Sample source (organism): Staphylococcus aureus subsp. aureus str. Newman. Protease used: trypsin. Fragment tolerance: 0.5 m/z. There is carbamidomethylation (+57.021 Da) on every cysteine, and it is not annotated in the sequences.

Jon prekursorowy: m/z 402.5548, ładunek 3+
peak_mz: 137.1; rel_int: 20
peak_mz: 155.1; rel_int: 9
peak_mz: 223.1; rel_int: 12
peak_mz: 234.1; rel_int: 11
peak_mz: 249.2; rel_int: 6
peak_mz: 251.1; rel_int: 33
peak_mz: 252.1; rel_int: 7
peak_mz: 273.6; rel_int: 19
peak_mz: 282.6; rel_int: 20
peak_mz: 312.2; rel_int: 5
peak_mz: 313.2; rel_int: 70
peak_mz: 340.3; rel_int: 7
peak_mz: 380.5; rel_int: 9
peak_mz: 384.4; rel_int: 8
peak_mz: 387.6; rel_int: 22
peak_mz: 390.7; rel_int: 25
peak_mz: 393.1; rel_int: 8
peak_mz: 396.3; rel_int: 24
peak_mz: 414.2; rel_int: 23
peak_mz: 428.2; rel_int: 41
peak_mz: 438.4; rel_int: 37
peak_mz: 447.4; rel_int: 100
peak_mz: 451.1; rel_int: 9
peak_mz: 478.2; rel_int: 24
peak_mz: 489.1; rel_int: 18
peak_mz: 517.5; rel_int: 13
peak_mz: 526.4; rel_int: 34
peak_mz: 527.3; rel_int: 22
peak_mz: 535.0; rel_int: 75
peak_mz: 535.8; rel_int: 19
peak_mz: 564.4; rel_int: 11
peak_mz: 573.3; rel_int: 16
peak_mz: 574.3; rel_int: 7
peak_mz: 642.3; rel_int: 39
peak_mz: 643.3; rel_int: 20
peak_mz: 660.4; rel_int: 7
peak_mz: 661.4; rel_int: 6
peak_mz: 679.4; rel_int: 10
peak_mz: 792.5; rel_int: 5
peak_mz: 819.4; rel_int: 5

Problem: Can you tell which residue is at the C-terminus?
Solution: Lysine (K)

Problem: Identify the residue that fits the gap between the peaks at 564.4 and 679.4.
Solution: Measured gap 115.0 versus residue mass 115.0: a match to aspartate (D).

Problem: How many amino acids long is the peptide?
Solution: A total of 10 residues.

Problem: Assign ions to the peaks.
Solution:
| m/z | ion |
|---|---|
| 137.1 | y1-18 |
| 155.1 | y1 |
| 223.1 | a2 |
| 251.1 | b2 |
| 282.6 | y5^2+ |
| 313.2 | y3 |
| 340.3 | y6^2+ |
| 414.2 | b3 |
| 428.2 | y4 |
| 438.4 | b7-18^2+ |
| 447.4 | b7^2+ |
| 478.2 | y8^2+ |
| 517.5 | b9-18^2+ |
| 526.4 | b9^2+ |
| 535.0 | y9^2+ |
| 564.4 | y5 |
| 642.3 | b5 |
| 643.3 | b5 isotope |
| 679.4 | y6 |
| 792.5 | y7 |

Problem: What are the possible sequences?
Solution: {"HLYLDK[Label:13C(6)15N(2)]DTGK[Label:13C(6)15N(2)]": "99%"}

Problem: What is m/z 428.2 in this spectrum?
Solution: m/z 428.2 is y4: the last 4 residues (DTGK), charge 1+.

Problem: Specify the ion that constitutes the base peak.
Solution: m/z 447.4 is b7^2+: the first 7 residues (HLYLDKD), charge 2+.